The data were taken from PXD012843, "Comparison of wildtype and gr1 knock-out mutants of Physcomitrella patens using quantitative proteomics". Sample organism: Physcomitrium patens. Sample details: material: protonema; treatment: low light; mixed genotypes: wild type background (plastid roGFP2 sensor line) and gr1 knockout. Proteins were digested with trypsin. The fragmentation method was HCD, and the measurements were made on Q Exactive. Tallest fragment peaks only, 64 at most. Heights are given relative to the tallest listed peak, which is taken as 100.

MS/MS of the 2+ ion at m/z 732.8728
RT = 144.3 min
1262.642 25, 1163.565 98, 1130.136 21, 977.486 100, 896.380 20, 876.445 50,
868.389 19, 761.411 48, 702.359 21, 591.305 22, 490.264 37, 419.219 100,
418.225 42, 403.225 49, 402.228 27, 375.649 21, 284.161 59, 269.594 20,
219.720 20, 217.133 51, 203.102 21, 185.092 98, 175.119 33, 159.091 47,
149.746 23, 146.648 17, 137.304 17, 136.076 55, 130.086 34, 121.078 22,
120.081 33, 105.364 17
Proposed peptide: TTVWTDGLTSLDR (0.99)
Modifications: none; Formula: C63H101N17O23; Calculated monoisotopic mass: 1463.7256 Da; Share of listed intensity explained: 54%; Backbone bonds with an ion: 9 of 12; From protein: Ribulose bisphosphate carboxylase large chain (rbcL, P34915); Location: 67-79; Observed mass: 1463.731 Da; Termini: one end was not made by the enzyme
Peak labels:
1262.642 25 = y11, 1163.565 98 = y10, 1130.136 21 = ?, 977.486 100 = y9, 896.380 20 = ?, 876.445 50 = y8,
868.389 19 = ?, 761.411 48 = y7, 702.359 21 = ?, 591.305 22 = y5, 490.264 37 = y4, 419.219 100 = ?,
418.225 42 = ?, 403.225 49 = y3, 402.228 27 = ?, 375.649 21 = ?, 284.161 59 = b3-18, 269.594 20 = ?,
219.720 20 = ?, 217.133 51 = ?, 203.102 21 = b2, 185.092 98 = b2-18, 175.119 33 = y1, 159.091 47 = imm. W,
149.746 23 = ?, 146.648 17 = ?, 137.304 17 = ?, 136.076 55 = ?, 130.086 34 = ?, 121.078 22 = ?,
120.081 33 = ?, 105.364 17 = ?